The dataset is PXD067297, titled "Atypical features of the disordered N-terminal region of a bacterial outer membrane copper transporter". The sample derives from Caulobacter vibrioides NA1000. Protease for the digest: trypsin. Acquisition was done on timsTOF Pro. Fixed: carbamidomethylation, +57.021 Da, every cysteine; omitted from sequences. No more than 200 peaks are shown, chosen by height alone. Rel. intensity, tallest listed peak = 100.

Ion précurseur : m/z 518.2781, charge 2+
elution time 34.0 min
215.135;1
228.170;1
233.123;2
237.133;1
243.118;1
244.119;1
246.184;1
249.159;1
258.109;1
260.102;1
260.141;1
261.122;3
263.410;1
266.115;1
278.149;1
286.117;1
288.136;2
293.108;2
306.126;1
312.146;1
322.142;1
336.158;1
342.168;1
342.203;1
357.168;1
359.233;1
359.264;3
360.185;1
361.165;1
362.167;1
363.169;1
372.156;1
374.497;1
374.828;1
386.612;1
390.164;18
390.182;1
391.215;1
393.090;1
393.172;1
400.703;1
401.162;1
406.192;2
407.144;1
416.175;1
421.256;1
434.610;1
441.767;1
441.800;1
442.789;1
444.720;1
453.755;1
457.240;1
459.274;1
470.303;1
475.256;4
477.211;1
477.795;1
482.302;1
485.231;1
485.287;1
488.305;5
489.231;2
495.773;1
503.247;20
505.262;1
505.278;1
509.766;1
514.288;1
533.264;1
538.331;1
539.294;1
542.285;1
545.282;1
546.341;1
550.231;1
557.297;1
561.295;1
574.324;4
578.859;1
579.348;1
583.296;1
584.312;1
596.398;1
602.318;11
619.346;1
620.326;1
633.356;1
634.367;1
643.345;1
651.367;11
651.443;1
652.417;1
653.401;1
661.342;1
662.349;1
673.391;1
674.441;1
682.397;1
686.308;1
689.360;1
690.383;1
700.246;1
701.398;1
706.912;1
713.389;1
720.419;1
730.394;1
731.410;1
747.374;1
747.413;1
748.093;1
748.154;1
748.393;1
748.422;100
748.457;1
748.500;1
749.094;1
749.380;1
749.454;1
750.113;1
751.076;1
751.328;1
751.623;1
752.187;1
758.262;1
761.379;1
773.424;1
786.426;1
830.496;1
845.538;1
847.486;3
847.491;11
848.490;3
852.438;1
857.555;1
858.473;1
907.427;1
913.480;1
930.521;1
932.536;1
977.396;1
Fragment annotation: 228.170 (y2-18), 260.141 (a3), 261.122 (int(PY)), 288.136 (b3), 342.203 (int(EIV)), 359.264 (y3), 372.156 (int(PYE-18)), 390.164 (int(PYE)), 406.192 (int(YEI)), 488.305 (y4), 489.231 (int(VPYE)), 503.247 (int(PYEI)), 505.262 (int(YEIV)), 509.766 (p-17^2+), 602.318 (int(PYEIV)), 633.356 (y5-18), 651.367 (y5), 748.422 (y6), 847.491 (y7), 848.490 (y7 isotope)
Best hit: GMVPYEIVK
Probability correct: 99%
Modifications: none
Theoretical neutral mass: 1034.5471 Da
Bond coverage: 5 of 8
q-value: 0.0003
Protein match: Chaperone protein DnaK (dnaK, P20442)
Location: 87-95
Species: Caulobacter vibrioides
Residues whose order the peaks leave open: G1-M2, I7-K9